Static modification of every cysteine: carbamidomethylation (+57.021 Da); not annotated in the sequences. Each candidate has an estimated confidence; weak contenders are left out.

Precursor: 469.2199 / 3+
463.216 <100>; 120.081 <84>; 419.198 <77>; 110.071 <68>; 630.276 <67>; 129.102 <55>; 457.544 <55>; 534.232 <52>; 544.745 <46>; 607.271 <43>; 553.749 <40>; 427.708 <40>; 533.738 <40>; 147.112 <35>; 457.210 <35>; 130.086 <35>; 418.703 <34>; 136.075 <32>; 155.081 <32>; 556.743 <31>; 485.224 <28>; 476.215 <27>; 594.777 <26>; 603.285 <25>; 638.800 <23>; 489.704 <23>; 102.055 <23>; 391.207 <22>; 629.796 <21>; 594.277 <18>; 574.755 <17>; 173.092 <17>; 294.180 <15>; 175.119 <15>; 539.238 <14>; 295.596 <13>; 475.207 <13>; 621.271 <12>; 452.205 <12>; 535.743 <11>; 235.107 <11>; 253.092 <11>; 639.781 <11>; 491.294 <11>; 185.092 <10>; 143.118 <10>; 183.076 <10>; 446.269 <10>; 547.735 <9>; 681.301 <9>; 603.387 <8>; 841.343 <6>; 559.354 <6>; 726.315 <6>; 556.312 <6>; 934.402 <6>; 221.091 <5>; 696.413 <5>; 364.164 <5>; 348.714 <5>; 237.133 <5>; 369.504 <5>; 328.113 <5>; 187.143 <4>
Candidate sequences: {"EAVHDFLVYFK, carrying a calcium ion in place of two protons (+37.947 Da) at an undetermined site": "probable, 90%"}
Neutral mass: 1404.638 Da
Fragment matches: y(1) = 147.11, y(2) = 294.18, y(4) = 556.31, y(7)^2 = 485.22, y(8)^2 = 553.75, y(8)^3 = 369.50, y(9)^2 = 603.29, y(10)^2 = 638.80, b(5)^2 = 295.60, b(8)^2 = 475.21, b(9)^2 = 556.74, b(10)^2 = 630.28, y(1)-H2O = 129.10, y(1)-NH3 = 130.09, y(7)-H2O^2 = 476.22, y(8)-H2O^2 = 544.75, y(9)-H2O^2 = 594.28, y(9)-NH3^2 = 594.78, y(10)-H2O^2 = 629.80, b(2)-H2O = 183.08, b(4)-H2O = 419.20, b(9)-H2O^2 = 547.74, b(10)-H2O^2 = 621.27, a(1) = 102.06, a(2) = 173.09, parent-H2O^3 = 463.22, int(VH) = 237.13, imm(H) = 110.07, imm(F) = 120.08, imm(Y) = 136.08

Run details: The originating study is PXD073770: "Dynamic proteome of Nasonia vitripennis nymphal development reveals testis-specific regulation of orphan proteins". This sample is of Nasonia vitripennis origin. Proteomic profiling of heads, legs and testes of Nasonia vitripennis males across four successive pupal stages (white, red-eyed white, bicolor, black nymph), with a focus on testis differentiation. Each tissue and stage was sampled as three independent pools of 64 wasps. Digestion of the proteins employed trypsin. Spectrometer: Q Exactive HF.